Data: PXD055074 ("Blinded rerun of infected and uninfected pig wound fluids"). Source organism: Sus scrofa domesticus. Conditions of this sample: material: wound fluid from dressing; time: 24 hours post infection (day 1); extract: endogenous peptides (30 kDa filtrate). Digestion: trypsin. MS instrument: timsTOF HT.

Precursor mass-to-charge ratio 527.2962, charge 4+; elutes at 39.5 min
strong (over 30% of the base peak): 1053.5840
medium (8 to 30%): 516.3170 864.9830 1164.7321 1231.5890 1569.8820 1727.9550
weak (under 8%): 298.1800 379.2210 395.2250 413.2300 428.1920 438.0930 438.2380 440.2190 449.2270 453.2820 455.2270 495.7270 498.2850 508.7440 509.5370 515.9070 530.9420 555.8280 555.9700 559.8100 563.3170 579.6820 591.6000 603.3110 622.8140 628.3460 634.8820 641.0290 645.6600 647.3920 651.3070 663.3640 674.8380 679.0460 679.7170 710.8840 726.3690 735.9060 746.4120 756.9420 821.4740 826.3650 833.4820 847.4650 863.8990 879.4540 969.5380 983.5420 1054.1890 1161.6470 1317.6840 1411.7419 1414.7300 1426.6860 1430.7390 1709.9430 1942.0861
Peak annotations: 516.32: y5 | 1164.73: y11 | 756.94: y14++ | 1569.88: y15 | 1727.96: y17 | 969.54: y19++ | 679.05: y20+++ | 746.41: b15++ | 1709.94: y17-H2O | 1942.09: b20-H2O
Sequences that fit: {"APPISAGGYQPRPAKVAIGQK": "70%"}
Neutral mass: 2105.156 Da